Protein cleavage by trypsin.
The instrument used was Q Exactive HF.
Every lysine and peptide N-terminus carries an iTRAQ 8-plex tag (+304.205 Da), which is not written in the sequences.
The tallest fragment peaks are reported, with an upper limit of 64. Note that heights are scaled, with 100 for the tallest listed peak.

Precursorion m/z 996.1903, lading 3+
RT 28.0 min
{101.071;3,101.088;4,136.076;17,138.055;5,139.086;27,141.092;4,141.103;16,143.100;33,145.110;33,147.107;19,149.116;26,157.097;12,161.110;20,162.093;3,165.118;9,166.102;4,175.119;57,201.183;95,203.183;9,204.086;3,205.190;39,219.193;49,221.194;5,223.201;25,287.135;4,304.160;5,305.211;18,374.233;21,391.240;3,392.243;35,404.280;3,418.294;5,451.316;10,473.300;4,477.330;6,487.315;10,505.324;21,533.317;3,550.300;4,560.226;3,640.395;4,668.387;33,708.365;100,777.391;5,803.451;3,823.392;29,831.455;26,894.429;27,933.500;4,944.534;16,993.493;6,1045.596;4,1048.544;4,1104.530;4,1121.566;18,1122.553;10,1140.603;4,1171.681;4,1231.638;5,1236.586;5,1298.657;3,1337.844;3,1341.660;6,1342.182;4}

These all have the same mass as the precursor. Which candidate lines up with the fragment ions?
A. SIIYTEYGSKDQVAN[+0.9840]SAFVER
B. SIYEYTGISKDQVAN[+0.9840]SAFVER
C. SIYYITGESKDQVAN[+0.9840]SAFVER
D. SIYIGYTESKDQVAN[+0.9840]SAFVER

Answer: C
Matched b and y ions per candidate: 14 for A, 15 for B, 18 for C and 15 for D.

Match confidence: 99%
Peak annotations:
- 101.071: immonium Q
- 136.076: immonium Y
- 175.119: y1
- 287.135: y2-NH3
- 304.160: y2
- 305.211: intact tag
- 392.243: b1
- 477.330: a2
- 487.315: b2-H2O
- 505.324: b2
- 550.300: y4
- 640.395: a3
- 668.387: b3
- 708.365: y6
- 823.392: y7
- 831.455: b4
- 894.429: y8
- 933.500: b11++
- 944.534: b5
- 993.493: y9
- 1045.596: b6
- 1104.530: y10-NH3
- 1121.566: y10
- 1231.638: b8
- 1236.586: y11
- 1342.182: b19++